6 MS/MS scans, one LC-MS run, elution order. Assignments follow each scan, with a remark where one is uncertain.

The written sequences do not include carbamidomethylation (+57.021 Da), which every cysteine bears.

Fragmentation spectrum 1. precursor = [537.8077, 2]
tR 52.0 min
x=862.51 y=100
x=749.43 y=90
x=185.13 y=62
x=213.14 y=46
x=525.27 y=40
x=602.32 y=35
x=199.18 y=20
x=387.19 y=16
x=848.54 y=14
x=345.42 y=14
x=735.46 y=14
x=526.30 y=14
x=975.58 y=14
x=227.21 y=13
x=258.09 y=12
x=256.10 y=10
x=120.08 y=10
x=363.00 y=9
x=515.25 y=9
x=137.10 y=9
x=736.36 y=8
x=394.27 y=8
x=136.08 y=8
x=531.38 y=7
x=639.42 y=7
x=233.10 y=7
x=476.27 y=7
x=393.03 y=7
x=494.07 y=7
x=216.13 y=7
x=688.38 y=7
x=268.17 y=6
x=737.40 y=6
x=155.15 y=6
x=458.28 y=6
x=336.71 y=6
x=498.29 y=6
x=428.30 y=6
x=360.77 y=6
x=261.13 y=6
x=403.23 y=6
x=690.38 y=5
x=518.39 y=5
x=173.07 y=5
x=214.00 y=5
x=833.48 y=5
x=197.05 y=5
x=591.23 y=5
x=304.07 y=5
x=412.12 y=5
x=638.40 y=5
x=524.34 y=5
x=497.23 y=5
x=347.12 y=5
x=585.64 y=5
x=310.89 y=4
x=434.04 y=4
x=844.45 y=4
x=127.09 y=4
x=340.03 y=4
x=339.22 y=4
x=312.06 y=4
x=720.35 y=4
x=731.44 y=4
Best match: VLIFSQMTK[+8.0142] (0.99)
Error: -2.4 ppm
Fragment ions:
x=862.51 y=100 <y7>
x=749.43 y=90 <y6>
x=185.13 y=62 <a2>
x=213.14 y=46 <b2>
x=525.27 y=40 <n/a>
x=602.32 y=35 <y5>
x=199.18 y=20 <n/a>
x=387.19 y=16 <y3>
x=848.54 y=14 <n/a>
x=345.42 y=14 <n/a>
x=735.46 y=14 <n/a>
x=526.30 y=14 <n/a>
x=975.58 y=14 <y8>
x=227.21 y=13 <n/a>
x=258.09 y=12 <y4²⁺>
x=256.10 y=10 <y2>
x=120.08 y=10 <F immonium>
x=363.00 y=9 <n/a>
x=515.25 y=9 <y4>
x=137.10 y=9 <y1-H2O>
x=736.36 y=8 <n/a>
x=394.27 y=8 <n/a>
x=136.08 y=8 <n/a>
x=531.38 y=7 <n/a>
x=639.42 y=7 <n/a>
x=233.10 y=7 <n/a>
x=476.27 y=7 <n/a>
x=393.03 y=7 <n/a>
x=494.07 y=7 <n/a>
x=216.13 y=7 <n/a>
x=688.38 y=7 <b6>
x=268.17 y=6 <n/a>
x=737.40 y=6 <n/a>
x=155.15 y=6 <y1>
x=458.28 y=6 <n/a>
x=336.71 y=6 <n/a>
x=498.29 y=6 <y4-NH3>
x=428.30 y=6 <n/a>
x=360.77 y=6 <n/a>
x=261.13 y=6 <n/a>
x=403.23 y=6 <n/a>
x=690.38 y=5 <n/a>
x=518.39 y=5 <n/a>
x=173.07 y=5 <n/a>
x=214.00 y=5 <n/a>
x=833.48 y=5 <n/a>
x=197.05 y=5 <n/a>
x=591.23 y=5 <n/a>
x=304.07 y=5 <n/a>
x=412.12 y=5 <n/a>
x=638.40 y=5 <n/a>
x=524.34 y=5 <n/a>
x=497.23 y=5 <y4-H2O>
x=347.12 y=5 <n/a>
x=585.64 y=5 <n/a>
x=310.89 y=4 <n/a>
x=434.04 y=4 <n/a>
x=844.45 y=4 <y7-H2O>
x=127.09 y=4 <n/a>
x=340.03 y=4 <n/a>
x=339.22 y=4 <n/a>
x=312.06 y=4 <n/a>
x=720.35 y=4 <n/a>
x=731.44 y=4 <y6-H2O>

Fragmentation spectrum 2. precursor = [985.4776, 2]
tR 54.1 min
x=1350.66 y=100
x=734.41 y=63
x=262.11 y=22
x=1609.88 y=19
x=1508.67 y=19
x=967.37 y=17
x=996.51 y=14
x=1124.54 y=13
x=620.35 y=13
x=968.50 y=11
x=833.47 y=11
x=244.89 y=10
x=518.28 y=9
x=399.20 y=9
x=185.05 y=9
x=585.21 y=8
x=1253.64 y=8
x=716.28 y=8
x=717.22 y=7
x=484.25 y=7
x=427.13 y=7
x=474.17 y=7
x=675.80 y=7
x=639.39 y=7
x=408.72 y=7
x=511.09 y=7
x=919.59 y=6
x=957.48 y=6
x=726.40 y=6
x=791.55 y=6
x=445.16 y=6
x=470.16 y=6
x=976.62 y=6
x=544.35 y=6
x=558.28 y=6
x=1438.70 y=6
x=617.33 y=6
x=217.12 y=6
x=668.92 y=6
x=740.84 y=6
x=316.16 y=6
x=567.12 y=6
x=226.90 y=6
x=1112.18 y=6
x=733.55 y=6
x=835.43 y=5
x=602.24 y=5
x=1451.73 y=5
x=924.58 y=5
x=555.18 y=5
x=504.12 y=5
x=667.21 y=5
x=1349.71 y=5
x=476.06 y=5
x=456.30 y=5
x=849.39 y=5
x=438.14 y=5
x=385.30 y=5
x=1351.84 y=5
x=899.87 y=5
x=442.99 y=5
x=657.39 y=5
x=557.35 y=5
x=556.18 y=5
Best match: FNVTGTPEQYVPYSTTR[+10.0083] (0.99)
Error: -2.6 ppm; Source protein: NADH dehydrogenase [ubiquinone] 1 alpha subcomplex subunit 12 (NDUFA12, Q9UI09)
Fragment ions:
x=1350.66 y=100 <y11>
x=734.41 y=63 <y6>
x=262.11 y=22 <b2>
x=1609.88 y=19 <y14>
x=1508.67 y=19 <y13>
x=967.37 y=17 <n/a>
x=996.51 y=14 <y8>
x=1124.54 y=13 <y9>
x=620.35 y=13 <b6>
x=968.50 y=11 <n/a>
x=833.47 y=11 <y7>
x=244.89 y=10 <n/a>
x=518.28 y=9 <n/a>
x=399.20 y=9 <n/a>
x=185.05 y=9 <y1>
x=585.21 y=8 <n/a>
x=1253.64 y=8 <y10>
x=716.28 y=8 <y6-H2O>
x=717.22 y=7 <n/a>
x=484.25 y=7 <n/a>
x=427.13 y=7 <n/a>
x=474.17 y=7 <y4>
x=675.80 y=7 <y11²⁺>
x=639.39 y=7 <n/a>
x=408.72 y=7 <n/a>
x=511.09 y=7 <n/a>
x=919.59 y=6 <n/a>
x=957.48 y=6 <b9-NH3>
x=726.40 y=6 <y12²⁺>
x=791.55 y=6 <n/a>
x=445.16 y=6 <b4-NH3>
x=470.16 y=6 <n/a>
x=976.62 y=6 <precursor-H2O²⁺>
x=544.35 y=6 <n/a>
x=558.28 y=6 <n/a>
x=1438.70 y=6 <n/a>
x=617.33 y=6 <n/a>
x=217.12 y=6 <n/a>
x=668.92 y=6 <n/a>
x=740.84 y=6 <n/a>
x=316.16 y=6 <n/a>
x=567.12 y=6 <n/a>
x=226.90 y=6 <n/a>
x=1112.18 y=6 <n/a>
x=733.55 y=6 <n/a>
x=835.43 y=5 <n/a>
x=602.24 y=5 <b6-H2O>
x=1451.73 y=5 <y12>
x=924.58 y=5 <n/a>
x=555.18 y=5 <n/a>
x=504.12 y=5 <n/a>
x=667.21 y=5 <n/a>
x=1349.71 y=5 <n/a>
x=476.06 y=5 <n/a>
x=456.30 y=5 <y4-H2O>
x=849.39 y=5 <n/a>
x=438.14 y=5 <n/a>
x=385.30 y=5 <n/a>
x=1351.84 y=5 <y11 iso1>
x=899.87 y=5 <n/a>
x=442.99 y=5 <n/a>
x=657.39 y=5 <n/a>
x=557.35 y=5 <n/a>
x=556.18 y=5 <n/a>

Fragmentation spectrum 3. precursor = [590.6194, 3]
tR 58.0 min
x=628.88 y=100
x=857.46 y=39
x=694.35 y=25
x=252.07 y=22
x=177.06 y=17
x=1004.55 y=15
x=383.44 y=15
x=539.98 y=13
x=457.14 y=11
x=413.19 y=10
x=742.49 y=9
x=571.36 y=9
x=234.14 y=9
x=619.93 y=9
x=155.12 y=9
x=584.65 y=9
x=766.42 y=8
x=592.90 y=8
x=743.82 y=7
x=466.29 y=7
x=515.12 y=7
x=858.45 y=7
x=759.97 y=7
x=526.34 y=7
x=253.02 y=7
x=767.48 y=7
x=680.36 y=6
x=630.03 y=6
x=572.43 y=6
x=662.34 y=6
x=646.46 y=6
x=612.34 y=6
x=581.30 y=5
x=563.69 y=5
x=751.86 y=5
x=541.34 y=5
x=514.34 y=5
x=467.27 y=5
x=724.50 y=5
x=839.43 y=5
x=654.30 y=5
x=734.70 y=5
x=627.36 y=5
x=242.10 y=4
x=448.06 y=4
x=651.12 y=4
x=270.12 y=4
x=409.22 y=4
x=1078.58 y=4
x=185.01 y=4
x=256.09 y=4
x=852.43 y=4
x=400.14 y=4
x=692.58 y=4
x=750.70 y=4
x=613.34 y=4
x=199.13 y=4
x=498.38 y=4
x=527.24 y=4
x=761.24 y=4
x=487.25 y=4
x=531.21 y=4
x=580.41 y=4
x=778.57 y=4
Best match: R[+10.0083]VFITDDFHDMMPK[+8.0142] (0.99)
Error: -1.8 ppm; Source protein: Endoplasmin (HSP90B1, P14625)
Fragment ions:
x=628.88 y=100 <b10²⁺>
x=857.46 y=39 <b7>
x=694.35 y=25 <b11²⁺>
x=252.07 y=22 <y2>
x=177.06 y=17 <n/a>
x=1004.55 y=15 <b8>
x=383.44 y=15 <y3 or y6²⁺>
x=539.98 y=13 <n/a>
x=457.14 y=11 <y7²⁺>
x=413.19 y=10 <b3>
x=742.49 y=9 <b6>
x=571.36 y=9 <b9²⁺>
x=234.14 y=9 <y2-H2O>
x=619.93 y=9 <b10-H2O²⁺>
x=155.12 y=9 <y1>
x=584.65 y=9 <precursor-H2O³⁺>
x=766.42 y=8 <y6>
x=592.90 y=8 <n/a>
x=743.82 y=7 <n/a>
x=466.29 y=7 <n/a>
x=515.12 y=7 <n/a>
x=858.45 y=7 <b7 iso1>
x=759.97 y=7 <b12²⁺>
x=526.34 y=7 <b4>
x=253.02 y=7 <n/a>
x=767.48 y=7 <n/a>
x=680.36 y=6 <n/a>
x=630.03 y=6 <n/a>
x=572.43 y=6 <n/a>
x=662.34 y=6 <n/a>
x=646.46 y=6 <n/a>
x=612.34 y=6 <n/a>
x=581.30 y=5 <n/a>
x=563.69 y=5 <n/a>
x=751.86 y=5 <n/a>
x=541.34 y=5 <n/a>
x=514.34 y=5 <y4>
x=467.27 y=5 <n/a>
x=724.50 y=5 <b6-H2O>
x=839.43 y=5 <n/a>
x=654.30 y=5 <n/a>
x=734.70 y=5 <n/a>
x=627.36 y=5 <b5>
x=242.10 y=4 <n/a>
x=448.06 y=4 <n/a>
x=651.12 y=4 <n/a>
x=270.12 y=4 <n/a>
x=409.22 y=4 <n/a>
x=1078.58 y=4 <n/a>
x=185.01 y=4 <n/a>
x=256.09 y=4 <n/a>
x=852.43 y=4 <n/a>
x=400.14 y=4 <n/a>
x=692.58 y=4 <n/a>
x=750.70 y=4 <n/a>
x=613.34 y=4 <n/a>
x=199.13 y=4 <n/a>
x=498.38 y=4 <n/a>
x=527.24 y=4 <n/a>
x=761.24 y=4 <n/a>
x=487.25 y=4 <n/a>
x=531.21 y=4 <n/a>
x=580.41 y=4 <n/a>
x=778.57 y=4 <n/a>

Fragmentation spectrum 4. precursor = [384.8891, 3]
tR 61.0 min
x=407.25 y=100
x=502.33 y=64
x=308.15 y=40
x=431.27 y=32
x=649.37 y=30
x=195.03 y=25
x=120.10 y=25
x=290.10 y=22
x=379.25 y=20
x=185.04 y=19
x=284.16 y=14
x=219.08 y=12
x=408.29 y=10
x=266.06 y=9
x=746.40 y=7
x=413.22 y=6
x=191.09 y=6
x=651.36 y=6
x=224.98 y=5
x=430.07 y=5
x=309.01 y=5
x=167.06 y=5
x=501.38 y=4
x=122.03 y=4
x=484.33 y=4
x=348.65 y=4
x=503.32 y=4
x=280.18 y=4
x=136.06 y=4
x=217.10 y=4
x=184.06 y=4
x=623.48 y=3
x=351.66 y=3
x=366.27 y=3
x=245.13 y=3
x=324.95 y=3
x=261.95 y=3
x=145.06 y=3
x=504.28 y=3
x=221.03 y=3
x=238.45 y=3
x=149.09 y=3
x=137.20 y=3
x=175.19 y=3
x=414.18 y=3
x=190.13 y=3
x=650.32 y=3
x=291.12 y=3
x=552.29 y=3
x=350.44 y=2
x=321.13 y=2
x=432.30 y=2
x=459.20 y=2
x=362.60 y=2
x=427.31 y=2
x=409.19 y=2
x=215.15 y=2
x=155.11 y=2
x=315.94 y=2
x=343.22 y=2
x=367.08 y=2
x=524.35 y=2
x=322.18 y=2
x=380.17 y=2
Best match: HGLVPFAFVR[+10.0083] (0.99)
Error: -2.1 ppm; Source protein: Serine/arginine-rich splicing factor 9 (SRSF9, Q13242)
Fragment ions:
x=407.25 y=100 <b4>
x=502.33 y=64 <y4>
x=308.15 y=40 <b3>
x=431.27 y=32 <y3>
x=649.37 y=30 <y5>
x=195.03 y=25 <b2>
x=120.10 y=25 <F immonium>
x=290.10 y=22 <b3-H2O>
x=379.25 y=20 <n/a>
x=185.04 y=19 <y1>
x=284.16 y=14 <y2>
x=219.08 y=12 <n/a>
x=408.29 y=10 <b4 iso1>
x=266.06 y=9 <n/a>
x=746.40 y=7 <y6>
x=413.22 y=6 <y3-H2O>
x=191.09 y=6 <n/a>
x=651.36 y=6 <b6>
x=224.98 y=5 <n/a>
x=430.07 y=5 <n/a>
x=309.01 y=5 <n/a>
x=167.06 y=5 <n/a>
x=501.38 y=4 <n/a>
x=122.03 y=4 <n/a>
x=484.33 y=4 <y4-H2O>
x=348.65 y=4 <n/a>
x=503.32 y=4 <y4 iso1>
x=280.18 y=4 <a3>
x=136.06 y=4 <n/a>
x=217.10 y=4 <n/a>
x=184.06 y=4 <n/a>
x=623.48 y=3 <n/a>
x=351.66 y=3 <n/a>
x=366.27 y=3 <n/a>
x=245.13 y=3 <n/a>
x=324.95 y=3 <n/a>
x=261.95 y=3 <n/a>
x=145.06 y=3 <n/a>
x=504.28 y=3 <n/a>
x=221.03 y=3 <n/a>
x=238.45 y=3 <n/a>
x=149.09 y=3 <n/a>
x=137.20 y=3 <n/a>
x=175.19 y=3 <n/a>
x=414.18 y=3 <n/a>
x=190.13 y=3 <n/a>
x=650.32 y=3 <y5 iso1>
x=291.12 y=3 <n/a>
x=552.29 y=3 <n/a>
x=350.44 y=2 <n/a>
x=321.13 y=2 <n/a>
x=432.30 y=2 <y3 iso1>
x=459.20 y=2 <n/a>
x=362.60 y=2 <n/a>
x=427.31 y=2 <n/a>
x=409.19 y=2 <n/a>
x=215.15 y=2 <n/a>
x=155.11 y=2 <n/a>
x=315.94 y=2 <n/a>
x=343.22 y=2 <n/a>
x=367.08 y=2 <n/a>
x=524.35 y=2 <n/a>
x=322.18 y=2 <n/a>
x=380.17 y=2 <n/a>

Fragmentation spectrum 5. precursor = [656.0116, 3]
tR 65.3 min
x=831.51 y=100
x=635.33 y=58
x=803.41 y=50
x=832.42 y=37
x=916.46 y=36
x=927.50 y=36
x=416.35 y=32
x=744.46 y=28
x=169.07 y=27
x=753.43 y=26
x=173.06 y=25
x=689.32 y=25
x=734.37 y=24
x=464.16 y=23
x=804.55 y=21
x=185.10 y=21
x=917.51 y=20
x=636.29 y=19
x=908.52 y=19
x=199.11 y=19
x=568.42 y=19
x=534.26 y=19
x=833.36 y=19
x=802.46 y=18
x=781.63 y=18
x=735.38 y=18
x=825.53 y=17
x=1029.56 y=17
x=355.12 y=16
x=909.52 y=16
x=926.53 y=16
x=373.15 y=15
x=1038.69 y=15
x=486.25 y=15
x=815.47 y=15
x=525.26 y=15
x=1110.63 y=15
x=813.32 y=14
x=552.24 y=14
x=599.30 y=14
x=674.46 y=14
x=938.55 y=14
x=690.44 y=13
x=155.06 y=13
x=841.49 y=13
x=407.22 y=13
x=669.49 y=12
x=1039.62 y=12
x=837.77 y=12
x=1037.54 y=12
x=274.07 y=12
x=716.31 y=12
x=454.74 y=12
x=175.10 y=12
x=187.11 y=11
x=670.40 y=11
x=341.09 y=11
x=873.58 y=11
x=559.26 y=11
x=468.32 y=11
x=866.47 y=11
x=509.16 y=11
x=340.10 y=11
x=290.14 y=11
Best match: DR[+10.0083]DVTFSPATIENELIK[+8.0142] (0.55)
Fragment ions:
x=831.51 y=100 <b7>
x=635.33 y=58 <n/a>
x=803.41 y=50 <a7>
x=832.42 y=37 <b7 iso1>
x=916.46 y=36 <n/a>
x=927.50 y=36 <n/a>
x=416.35 y=32 <b7²⁺>
x=744.46 y=28 <b6>
x=169.07 y=27 <n/a>
x=753.43 y=26 <y6>
x=173.06 y=25 <n/a>
x=689.32 y=25 <n/a>
x=734.37 y=24 <n/a>
x=464.16 y=23 <n/a>
x=804.55 y=21 <n/a>
x=185.10 y=21 <n/a>
x=917.51 y=20 <n/a>
x=636.29 y=19 <n/a>
x=908.52 y=19 <n/a>
x=199.11 y=19 <b3²⁺>
x=568.42 y=19 <y10²⁺>
x=534.26 y=19 <n/a>
x=833.36 y=19 <n/a>
x=802.46 y=18 <n/a>
x=781.63 y=18 <n/a>
x=735.38 y=18 <n/a>
x=825.53 y=17 <n/a>
x=1029.56 y=17 <n/a>
x=355.12 y=16 <n/a>
x=909.52 y=16 <n/a>
x=926.53 y=16 <n/a>
x=373.15 y=15 <n/a>
x=1038.69 y=15 <y9>
x=486.25 y=15 <n/a>
x=815.47 y=15 <n/a>
x=525.26 y=15 <n/a>
x=1110.63 y=15 <n/a>
x=813.32 y=14 <n/a>
x=552.24 y=14 <n/a>
x=599.30 y=14 <n/a>
x=674.46 y=14 <n/a>
x=938.55 y=14 <n/a>
x=690.44 y=13 <n/a>
x=155.06 y=13 <y1>
x=841.49 y=13 <n/a>
x=407.22 y=13 <n/a>
x=669.49 y=12 <n/a>
x=1039.62 y=12 <y9 iso1>
x=837.77 y=12 <n/a>
x=1037.54 y=12 <n/a>
x=274.07 y=12 <n/a>
x=716.31 y=12 <n/a>
x=454.74 y=12 <n/a>
x=175.10 y=12 <n/a>
x=187.11 y=11 <n/a>
x=670.40 y=11 <n/a>
x=341.09 y=11 <n/a>
x=873.58 y=11 <n/a>
x=559.26 y=11 <n/a>
x=468.32 y=11 <n/a>
x=866.47 y=11 <y7>
x=509.16 y=11 <n/a>
x=340.10 y=11 <n/a>
x=290.14 y=11 <n/a>

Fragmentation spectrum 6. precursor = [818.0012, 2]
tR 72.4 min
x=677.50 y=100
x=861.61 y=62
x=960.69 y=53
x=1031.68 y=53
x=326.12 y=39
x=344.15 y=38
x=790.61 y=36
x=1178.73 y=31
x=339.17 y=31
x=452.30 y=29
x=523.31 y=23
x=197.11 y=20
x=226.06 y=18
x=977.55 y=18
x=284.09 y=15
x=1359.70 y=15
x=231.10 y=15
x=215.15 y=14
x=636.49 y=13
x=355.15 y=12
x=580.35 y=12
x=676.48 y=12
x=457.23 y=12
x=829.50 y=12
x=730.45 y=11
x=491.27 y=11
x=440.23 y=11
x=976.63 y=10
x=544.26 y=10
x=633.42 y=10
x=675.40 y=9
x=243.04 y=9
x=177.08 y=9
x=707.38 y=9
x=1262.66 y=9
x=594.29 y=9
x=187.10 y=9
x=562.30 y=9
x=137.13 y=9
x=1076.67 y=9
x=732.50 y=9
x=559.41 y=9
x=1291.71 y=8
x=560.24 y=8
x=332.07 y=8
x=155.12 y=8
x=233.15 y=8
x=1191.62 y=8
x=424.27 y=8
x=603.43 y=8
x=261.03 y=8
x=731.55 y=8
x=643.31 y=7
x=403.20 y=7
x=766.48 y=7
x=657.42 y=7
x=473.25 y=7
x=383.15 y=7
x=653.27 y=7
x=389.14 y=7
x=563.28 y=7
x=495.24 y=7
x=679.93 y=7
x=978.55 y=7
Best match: ITELFAVALPQLLAK[+8.0142] (0.99)
Error: -1.2 ppm; Source protein: Cohesin subunit SA-2 (STAG2, Q8N3U4)
Fragment ions:
x=677.50 y=100 <y6>
x=861.61 y=62 <y8>
x=960.69 y=53 <y9>
x=1031.68 y=53 <y10>
x=326.12 y=39 <b3-H2O>
x=344.15 y=38 <b3>
x=790.61 y=36 <y7>
x=1178.73 y=31 <y11>
x=339.17 y=31 <y3>
x=452.30 y=29 <y4>
x=523.31 y=23 <n/a>
x=197.11 y=20 <b2-H2O>
x=226.06 y=18 <y2>
x=977.55 y=18 <n/a>
x=284.09 y=15 <n/a>
x=1359.70 y=15 <n/a>
x=231.10 y=15 <n/a>
x=215.15 y=14 <b2>
x=636.49 y=13 <n/a>
x=355.15 y=12 <n/a>
x=580.35 y=12 <y5>
x=676.48 y=12 <n/a>
x=457.23 y=12 <b4>
x=829.50 y=12 <n/a>
x=730.45 y=11 <n/a>
x=491.27 y=11 <n/a>
x=440.23 y=11 <b4-NH3>
x=976.63 y=10 <n/a>
x=544.26 y=10 <n/a>
x=633.42 y=10 <n/a>
x=675.40 y=9 <b6>
x=243.04 y=9 <n/a>
x=177.08 y=9 <n/a>
x=707.38 y=9 <n/a>
x=1262.66 y=9 <n/a>
x=594.29 y=9 <n/a>
x=187.10 y=9 <a2>
x=562.30 y=9 <y5-H2O>
x=137.13 y=9 <y1-H2O>
x=1076.67 y=9 <n/a>
x=732.50 y=9 <n/a>
x=559.41 y=9 <n/a>
x=1291.71 y=8 <y12>
x=560.24 y=8 <n/a>
x=332.07 y=8 <n/a>
x=155.12 y=8 <y1>
x=233.15 y=8 <n/a>
x=1191.62 y=8 <n/a>
x=424.27 y=8 <n/a>
x=603.43 y=8 <n/a>
x=261.03 y=8 <n/a>
x=731.55 y=8 <n/a>
x=643.31 y=7 <n/a>
x=403.20 y=7 <n/a>
x=766.48 y=7 <n/a>
x=657.42 y=7 <b6-H2O>
x=473.25 y=7 <n/a>
x=383.15 y=7 <n/a>
x=653.27 y=7 <n/a>
x=389.14 y=7 <n/a>
x=563.28 y=7 <n/a>
x=495.24 y=7 <n/a>
x=679.93 y=7 <n/a>
x=978.55 y=7 <n/a>

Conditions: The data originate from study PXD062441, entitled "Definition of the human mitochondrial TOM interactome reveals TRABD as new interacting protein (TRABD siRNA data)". The origin of the sample is Homo sapiens. Sample conditions: strain: HEK293 Flp-In T-REx; material: whole cell lysate; medium: SILAC DMEM high glucose with 10% dialyzed FBS; time: 72 h after siRNA transfection; silac mix: TRABD siRNA versus non-targeting siRNA. Proteins were cut into peptides with trypsin. Spectra were acquired by HCD fragmentation; the instrument was Orbitrap Ascend. Expect fragment mass errors of up to 0.5 m/z.